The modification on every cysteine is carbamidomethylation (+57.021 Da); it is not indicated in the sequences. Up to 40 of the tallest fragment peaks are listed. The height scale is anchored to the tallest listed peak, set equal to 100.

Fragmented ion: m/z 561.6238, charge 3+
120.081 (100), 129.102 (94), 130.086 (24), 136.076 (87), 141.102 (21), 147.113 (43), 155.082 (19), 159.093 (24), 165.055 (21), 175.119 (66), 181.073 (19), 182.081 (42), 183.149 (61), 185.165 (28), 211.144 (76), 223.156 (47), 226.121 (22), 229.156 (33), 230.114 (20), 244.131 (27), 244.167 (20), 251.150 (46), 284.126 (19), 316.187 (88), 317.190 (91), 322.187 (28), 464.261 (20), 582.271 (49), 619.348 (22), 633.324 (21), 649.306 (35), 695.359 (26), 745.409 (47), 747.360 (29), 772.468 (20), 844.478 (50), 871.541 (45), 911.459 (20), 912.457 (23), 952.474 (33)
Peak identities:
y1 147.113
y7 633.324
y8 747.360
b3 322.187
b5 582.271
b6 695.359
y1-H2O 129.102
y1-NH3 130.086
y2-H2O 244.131
Proposed peptide: AHLMEIQINGGSVADK 90%
Theoretical neutral mass: 1681.8458 Da
Share of listed intensity explained: 21%
Backbone bonds with an ion: 6 of 15
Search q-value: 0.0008
Measured neutral mass: 1681.850 Da
Stretches of unproven order: A1-L3, M4-E5, Q7-I8, G10-D15

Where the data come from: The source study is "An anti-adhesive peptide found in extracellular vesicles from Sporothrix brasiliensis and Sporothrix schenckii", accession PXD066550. Sample origin: Sporothrix sp. Peptides were generated by digestion with trypsin. For these measurements the instrument was Orbitrap Exploris 480 and fragmentation was done by HCD.